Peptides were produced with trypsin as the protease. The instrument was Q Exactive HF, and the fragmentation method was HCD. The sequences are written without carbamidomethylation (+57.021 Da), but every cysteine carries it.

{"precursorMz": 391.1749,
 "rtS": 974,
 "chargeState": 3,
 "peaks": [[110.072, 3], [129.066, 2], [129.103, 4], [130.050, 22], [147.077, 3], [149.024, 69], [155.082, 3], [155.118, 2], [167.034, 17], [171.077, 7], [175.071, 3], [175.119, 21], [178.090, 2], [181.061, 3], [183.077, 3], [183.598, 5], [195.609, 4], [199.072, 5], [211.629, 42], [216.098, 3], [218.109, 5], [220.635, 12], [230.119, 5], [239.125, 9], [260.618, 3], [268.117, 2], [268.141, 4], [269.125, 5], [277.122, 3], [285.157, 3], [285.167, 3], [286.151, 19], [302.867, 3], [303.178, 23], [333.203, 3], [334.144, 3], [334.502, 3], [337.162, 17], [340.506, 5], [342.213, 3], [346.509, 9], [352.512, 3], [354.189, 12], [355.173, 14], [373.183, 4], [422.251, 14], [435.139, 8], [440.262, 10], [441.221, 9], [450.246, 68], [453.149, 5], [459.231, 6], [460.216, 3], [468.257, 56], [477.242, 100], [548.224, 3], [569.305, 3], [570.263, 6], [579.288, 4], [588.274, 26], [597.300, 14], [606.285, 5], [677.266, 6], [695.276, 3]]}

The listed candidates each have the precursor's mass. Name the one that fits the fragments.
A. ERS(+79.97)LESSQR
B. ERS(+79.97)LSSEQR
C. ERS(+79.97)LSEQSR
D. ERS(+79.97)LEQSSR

It is A, ERS(+79.97)LESSQR. In terms of matched b and y ions, the counts are 9 for A, 5 for B, 5 for C and 7 for D.

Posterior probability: 99%
Peak labels:
y4+ 477.24
b4-H3PO4+ 468.26
y5-H2O+ 588.27
y2+ 303.18
y1+ 175.12
b2+ 286.15
b3-H3PO4+ 355.17
b5-H3PO4+ 597.30
y4++ 239.13
b3-H2O+ 435.14
b5-H2O+ 677.27
y4-H2O+ 459.23
y4-H2O++ 230.12
y5+ 606.29
b3+ 453.15
b2-NH3+ 269.13
b2-H2O+ 268.14
y3++ 195.61
y3-NH3+ 373.18
int(SQ) 216.10
y4-NH3+ 460.22
b5+ 695.28
int(SS-CO) 147.08
int(SS) 175.07
y2-H2O+ 285.17
b4-H2O+ 548.22
b3-H3PO4++ 178.09